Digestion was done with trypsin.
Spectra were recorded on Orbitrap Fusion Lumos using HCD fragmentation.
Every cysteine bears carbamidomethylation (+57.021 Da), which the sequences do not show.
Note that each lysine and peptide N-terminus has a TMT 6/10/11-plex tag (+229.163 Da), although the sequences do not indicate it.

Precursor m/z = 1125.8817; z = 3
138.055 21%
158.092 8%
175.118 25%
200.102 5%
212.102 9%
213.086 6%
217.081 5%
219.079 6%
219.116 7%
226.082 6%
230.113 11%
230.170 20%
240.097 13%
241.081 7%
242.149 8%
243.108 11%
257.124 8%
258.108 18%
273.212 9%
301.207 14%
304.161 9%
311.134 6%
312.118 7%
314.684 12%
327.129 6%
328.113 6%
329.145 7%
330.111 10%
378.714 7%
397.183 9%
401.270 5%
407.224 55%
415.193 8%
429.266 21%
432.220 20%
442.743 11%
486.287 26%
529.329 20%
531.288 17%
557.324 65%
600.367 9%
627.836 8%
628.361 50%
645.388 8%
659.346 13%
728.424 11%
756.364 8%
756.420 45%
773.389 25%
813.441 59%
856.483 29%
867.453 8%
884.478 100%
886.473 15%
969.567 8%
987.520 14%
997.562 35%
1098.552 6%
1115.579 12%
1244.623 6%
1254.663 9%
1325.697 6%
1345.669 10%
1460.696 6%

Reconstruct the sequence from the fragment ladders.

The precursor at m/z 1125.8817 with charge 3+ has a neutral mass of 3374.623 Da.

y ladder from the C-terminus, baseline water + proton = 19.018:
y1 175.118: +156.100 = R
y2 304.161: +129.043 = E
y3 432.220: +128.059 = Q
y4 531.288: +99.068 = V
y5 659.346: +128.058 = Q
y6 773.389: +114.043 = N
y7 886.473: +113.084 = L/I
y8 987.520: +101.047 = T
y9 1115.579: +128.059 = Q
y10 1244.623: +129.044 = E
y11 1345.669: +101.046 = T
y12 1460.696: +115.027 = D
Step from the final y ion to the whole peptide (MH+): 1914.93 = a gap, not read here

Stepping through the b ions from the N-terminus, beginning from a proton (1.007):
b1 301.207: +300.200 = A with the terminal +229.16
b2 429.266: +128.059 = Q
b3 486.287: +57.021 = G
b4 557.324: +71.037 = A
b5 628.361: +71.037 = A
b6 756.420: +128.059 = Q
b7 813.441: +57.021 = G
b8 884.478: +71.037 = A
b9 997.562: +113.084 = L/I
b11 1254.663: +257.101 = a gap consistent with A + W, or C(+57.02) + P, or E + Q
b12 1325.697: +71.034 = A

Across the two ladders, b 1325.697 to the complement of y 1460.696: 590.24 = a gap, not read here

Reading, N- to C-terminus: AQGAAQGAL<gap 257.101>A<gap 590.24>DTEQTLNQVQER (unresolved stretches are given as masses). Mass does not tell L from I, so L stands for either.

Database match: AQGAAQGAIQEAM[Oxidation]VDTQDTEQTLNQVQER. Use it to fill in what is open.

QE weighs 257.101, for the gap of 257.101.
M[Oxidation]VDTQ weighs 590.237, for the gap of 590.24.
Total: 3374.621 Da calculated, 3374.623 Da from the precursor.

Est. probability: 0.99
Fragment matches: 175.118 = y1, 304.161 = y2, 432.220 = y3, 531.288 = y4, 659.346 = y5, 773.389 = y6, 886.473 = y7, 987.520 = y8, 1115.579 = y9, 1244.623 = y10, 1345.669 = y11, 1460.696 = y12, 301.207 = b1, 429.266 = b2, 486.287 = b3, 557.324 = b4, 628.361 = b5, 756.420 = b6, 813.441 = b7, 884.478 = b8, 997.562 = b9, 1254.663 = b11, 1325.697 = b12, 158.092 = y1-NH3, 415.193 = y3-NH3, 756.364 = y6-NH3, 1098.552 = y9-NH3, 867.453 = b8-NH3, 273.212 = a1, 401.270 = a2, 529.329 = a4, 600.367 = a5, 728.424 = a6, 856.483 = a8, 969.567 = a9, 200.102 = int. AQ, 212.102 = int. TQ-H2O, 217.081 = int. DT, 219.079 = int. AM[Oxidation], 230.113 = int. TQ, 240.097 = int. QE-H2O, 242.149 = int. IQ, 243.108 = int. NQ, 257.124 = int. QGA, 258.108 = int. QE, 311.134 = int. QEA-H2O, 329.145 = int. QEA, 230.170 = tag ion